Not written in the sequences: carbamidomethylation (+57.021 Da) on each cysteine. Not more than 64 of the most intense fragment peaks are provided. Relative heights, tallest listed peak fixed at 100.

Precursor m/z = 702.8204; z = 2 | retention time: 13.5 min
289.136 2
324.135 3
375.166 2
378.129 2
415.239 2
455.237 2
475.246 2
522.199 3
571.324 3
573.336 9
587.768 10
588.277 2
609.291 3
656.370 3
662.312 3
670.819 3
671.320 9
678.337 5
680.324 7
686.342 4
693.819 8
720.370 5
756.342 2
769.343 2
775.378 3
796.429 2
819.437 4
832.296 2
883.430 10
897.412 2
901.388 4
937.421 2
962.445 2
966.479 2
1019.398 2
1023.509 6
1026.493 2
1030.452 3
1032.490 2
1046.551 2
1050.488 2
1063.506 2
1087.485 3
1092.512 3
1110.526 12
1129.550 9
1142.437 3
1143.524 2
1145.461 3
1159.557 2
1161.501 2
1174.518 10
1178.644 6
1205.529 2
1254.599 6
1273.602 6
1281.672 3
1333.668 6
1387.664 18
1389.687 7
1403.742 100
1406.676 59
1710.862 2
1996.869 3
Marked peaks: [(375.166, "b4"), (522.199, "b5"), (573.336, "y5"), (587.768, "y10++"), (656.370, "y6-CH4SO"), (670.819, "prec-CH4SO++"), (693.819, "prec-H2O++"), (720.370, "y6"), (819.437, "y7-CH4SO"), (832.296, "b7"), (883.430, "y7"), (1030.452, "y8"), (1087.485, "y9"), (1110.526, "y10-CH4SO"), (1174.518, "y10"), (1273.602, "y11")]
Call: MVSGM[Oxidation]YM[Oxidation]GELVR 99%
Elemental formula: C58H97N15O19S3 | Mass error: +1.1 ppm | Bond coverage: 7 of 11 | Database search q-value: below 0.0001 | Source protein: Hexokinase-1 (Hk1, P17710) | Protein positions: 352-363 | Protein's organism: Mus musculus | Measured neutral mass: 1403.626 Da

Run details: Derived from Mus musculus. Camk2a+ excitatory neurons in mice were labelled in vivo with a cell-type-specific BONCAT tool (mutant PheRS expressed under Camk2a-Cre), brain regions were dissected, and labelled nascent proteins were enriched and analysed by LC-MS. These runs compare cortex from a BONCAT transgenic mouse with a wild-type background control to identify labelled neuronal proteins. Sample details: extract: BONCAT-labelled protein enrichment (DBCO beads). Digested with trypsin. Acquisition was done on timsTOF Pro.